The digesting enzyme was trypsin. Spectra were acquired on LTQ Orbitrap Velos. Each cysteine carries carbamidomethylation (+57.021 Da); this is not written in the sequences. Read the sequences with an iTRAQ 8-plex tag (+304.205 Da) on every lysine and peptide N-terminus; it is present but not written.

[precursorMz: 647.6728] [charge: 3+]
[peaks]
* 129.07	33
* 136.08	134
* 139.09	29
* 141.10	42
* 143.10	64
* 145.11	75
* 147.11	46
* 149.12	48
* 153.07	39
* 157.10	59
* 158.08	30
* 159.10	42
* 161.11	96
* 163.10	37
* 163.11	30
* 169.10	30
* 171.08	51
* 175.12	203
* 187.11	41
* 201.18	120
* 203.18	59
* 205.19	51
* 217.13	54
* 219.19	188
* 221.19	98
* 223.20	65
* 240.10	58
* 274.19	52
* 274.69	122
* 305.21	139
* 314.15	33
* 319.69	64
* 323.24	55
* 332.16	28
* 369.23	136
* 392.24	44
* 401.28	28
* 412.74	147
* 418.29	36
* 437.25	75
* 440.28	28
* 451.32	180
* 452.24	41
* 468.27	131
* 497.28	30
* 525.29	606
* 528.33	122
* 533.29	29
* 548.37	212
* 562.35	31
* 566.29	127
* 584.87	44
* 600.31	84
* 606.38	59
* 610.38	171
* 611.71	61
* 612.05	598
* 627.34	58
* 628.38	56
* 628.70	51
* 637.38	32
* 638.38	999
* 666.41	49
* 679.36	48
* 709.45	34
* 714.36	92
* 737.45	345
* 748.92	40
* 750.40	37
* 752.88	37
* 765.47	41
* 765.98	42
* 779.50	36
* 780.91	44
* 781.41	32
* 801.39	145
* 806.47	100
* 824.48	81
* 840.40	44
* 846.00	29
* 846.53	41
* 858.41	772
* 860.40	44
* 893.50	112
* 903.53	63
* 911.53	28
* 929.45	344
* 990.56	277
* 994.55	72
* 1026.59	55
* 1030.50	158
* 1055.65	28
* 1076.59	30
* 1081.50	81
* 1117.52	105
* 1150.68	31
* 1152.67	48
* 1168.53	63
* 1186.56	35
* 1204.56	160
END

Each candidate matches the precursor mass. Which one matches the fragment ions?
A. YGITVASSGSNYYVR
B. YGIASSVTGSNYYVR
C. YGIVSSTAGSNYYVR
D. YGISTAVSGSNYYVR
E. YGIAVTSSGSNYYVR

Candidate C, YGIVSSTAGSNYYVR.

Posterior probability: 99%
Peaks accounted for: int. AG (129.07); Imm-Y (136.08); int. VS-H2O (169.10); y1 (175.12); int. VS (187.11); y2 (274.19); y3 (437.25); a1 (440.28); b1 (468.27); b2 (525.29); y4 (600.31); a3 (610.38); b3 (638.38); a4 (709.45); y5 (714.36); b4 (737.45); y6 (801.39); b5-H2O (806.47); b5 (824.48); y7-H2O (840.40); y7 (858.41); b6-H2O (893.50); b6 (911.53); y8 (929.45); b7-H2O (994.55); y9 (1030.50); y10 (1117.52); y11-H2O (1186.56); y11 (1204.56)